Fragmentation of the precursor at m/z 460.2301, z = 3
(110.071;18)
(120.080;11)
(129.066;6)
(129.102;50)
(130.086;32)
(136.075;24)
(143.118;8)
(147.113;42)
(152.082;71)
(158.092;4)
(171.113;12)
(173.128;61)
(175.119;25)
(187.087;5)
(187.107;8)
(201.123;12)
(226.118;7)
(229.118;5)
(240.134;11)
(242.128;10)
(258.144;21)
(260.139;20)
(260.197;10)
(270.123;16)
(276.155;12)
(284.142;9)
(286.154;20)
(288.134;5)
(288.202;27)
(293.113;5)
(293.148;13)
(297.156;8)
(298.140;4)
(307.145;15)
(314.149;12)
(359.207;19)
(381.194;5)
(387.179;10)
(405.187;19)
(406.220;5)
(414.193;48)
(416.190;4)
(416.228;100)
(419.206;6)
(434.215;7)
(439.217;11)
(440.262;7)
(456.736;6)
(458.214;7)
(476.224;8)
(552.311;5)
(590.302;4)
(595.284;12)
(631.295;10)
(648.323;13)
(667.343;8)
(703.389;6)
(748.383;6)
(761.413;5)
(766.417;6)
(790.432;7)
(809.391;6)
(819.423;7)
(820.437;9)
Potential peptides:
#1 (+42.01)-HPQAHVDIYEK (prob. 0.99)
Mods: acetylation on the N-terminus
Chemical formula: C62H91N17O19
Theoretical neutral mass: 1377.6677 Da
From protein: NADPH:adrenodoxin oxidoreductase, mitochondrial (FDXR, P22570)
Taxon: Homo sapiens
Measured neutral mass: 1377.668 Da
Stretches of unproven order: H1-Q3, V6-D7
Peaks accounted for:
  110.071 Imm-H
  129.102 y1-H2O
  130.086 y1-NH3
  136.075 Imm-Y
  147.113 y1
  152.082 a1
  258.144 y2-H2O
  276.155 y2
  297.156 internal-PQA
  298.140 b5-H2O^2+
  307.145 b5^2+
  387.179 b3-H2O
  405.187 b3
  414.193 b7^2+
  434.215 internal-PQAH
  439.217 y3
  458.214 b4-H2O
  476.224 b4
  748.383 y6-H2O

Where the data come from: The origin of the sample is Homo sapiens. Sample conditions: clinical group: histologically normal; time: adult; material: adrenal gland; extract: SDS-PAGE gel protein fractionation; method: gel fractionation, LTQ Orbitrap Elite; fraction: 14. The digesting enzyme was trypsin. The spectra were recorded with HCD fragmentation.